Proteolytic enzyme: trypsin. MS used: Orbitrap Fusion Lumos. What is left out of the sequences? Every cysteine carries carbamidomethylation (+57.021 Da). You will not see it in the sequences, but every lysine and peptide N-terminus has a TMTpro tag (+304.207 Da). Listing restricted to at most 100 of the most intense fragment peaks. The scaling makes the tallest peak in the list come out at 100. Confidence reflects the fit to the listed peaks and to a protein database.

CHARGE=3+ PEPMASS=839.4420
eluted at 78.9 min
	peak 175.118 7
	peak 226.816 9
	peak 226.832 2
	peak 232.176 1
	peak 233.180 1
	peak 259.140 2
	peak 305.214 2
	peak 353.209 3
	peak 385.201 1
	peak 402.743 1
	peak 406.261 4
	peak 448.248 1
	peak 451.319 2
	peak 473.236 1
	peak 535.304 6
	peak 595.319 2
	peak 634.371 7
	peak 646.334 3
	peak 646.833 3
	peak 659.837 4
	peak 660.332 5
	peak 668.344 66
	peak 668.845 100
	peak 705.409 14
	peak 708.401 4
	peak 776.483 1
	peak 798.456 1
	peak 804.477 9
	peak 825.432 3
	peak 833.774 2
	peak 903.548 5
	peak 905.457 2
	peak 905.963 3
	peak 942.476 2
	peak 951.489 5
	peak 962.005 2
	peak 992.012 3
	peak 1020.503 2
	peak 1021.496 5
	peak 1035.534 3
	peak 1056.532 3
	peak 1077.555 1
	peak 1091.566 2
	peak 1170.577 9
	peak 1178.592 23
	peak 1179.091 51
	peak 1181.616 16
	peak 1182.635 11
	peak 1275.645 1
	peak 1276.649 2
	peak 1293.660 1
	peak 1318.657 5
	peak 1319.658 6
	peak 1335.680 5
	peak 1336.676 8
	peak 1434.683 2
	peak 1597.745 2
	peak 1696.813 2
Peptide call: TEVAVVYDPMRNELFTATR
Estimated probability: 99%
Calculated mass: 2515.3065 Da; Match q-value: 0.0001; Precursor neutral mass: 2515.304 Da; Stretches of unproven order: Y7-D8, P9-R11, N12-E13, T16-T18
Identified fragments:
175.118	y1
259.140	y2-NH3
305.214	cleaved tag
385.201	PMR internal
406.261	b1
448.248	y4
535.304	b2
595.319	y5
634.371	b3
659.837	y11-NH3++
668.344	y11++
668.845	y11++ isotope
705.409	b4
708.401	y6
776.483	a5
804.477	b5
903.548	b6
951.489	y8
1318.657	y11-NH3
1319.658	y11-NH3 isotope
1335.680	y11
1336.676	y11 isotope